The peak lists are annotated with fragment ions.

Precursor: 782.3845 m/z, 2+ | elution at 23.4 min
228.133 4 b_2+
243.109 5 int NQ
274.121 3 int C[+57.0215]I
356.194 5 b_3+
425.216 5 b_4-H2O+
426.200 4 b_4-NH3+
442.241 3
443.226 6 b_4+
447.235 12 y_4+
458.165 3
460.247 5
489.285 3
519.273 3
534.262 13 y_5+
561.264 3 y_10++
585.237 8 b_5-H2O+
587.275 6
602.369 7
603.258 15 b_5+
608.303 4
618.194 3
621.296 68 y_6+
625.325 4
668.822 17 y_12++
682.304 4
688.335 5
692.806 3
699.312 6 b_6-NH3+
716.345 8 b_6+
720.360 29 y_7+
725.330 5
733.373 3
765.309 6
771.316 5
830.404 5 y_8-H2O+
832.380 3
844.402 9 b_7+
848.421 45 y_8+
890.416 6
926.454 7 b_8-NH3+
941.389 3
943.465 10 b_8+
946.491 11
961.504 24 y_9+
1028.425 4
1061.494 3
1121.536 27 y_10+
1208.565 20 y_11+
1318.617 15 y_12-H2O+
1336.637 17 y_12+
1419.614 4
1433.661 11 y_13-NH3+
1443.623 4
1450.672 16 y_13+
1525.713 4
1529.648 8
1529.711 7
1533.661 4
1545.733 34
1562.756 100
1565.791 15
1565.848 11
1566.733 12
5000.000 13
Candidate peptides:
1) LNQSC[+57.0215]IQVSSTNGR (0.99)
Backbone bonds with an ion: 10 of 13 | Order taken from the database: T11-R14

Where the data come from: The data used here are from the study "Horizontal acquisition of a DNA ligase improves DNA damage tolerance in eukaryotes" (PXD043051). Biological source: Adineta vaga. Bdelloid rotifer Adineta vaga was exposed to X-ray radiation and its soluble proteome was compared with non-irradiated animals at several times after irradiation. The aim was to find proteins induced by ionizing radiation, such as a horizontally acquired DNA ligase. Conditions of this sample: material: whole animal soluble protein extract. Cleavage enzyme: trypsin. These spectra were measured on timsTOF Pro.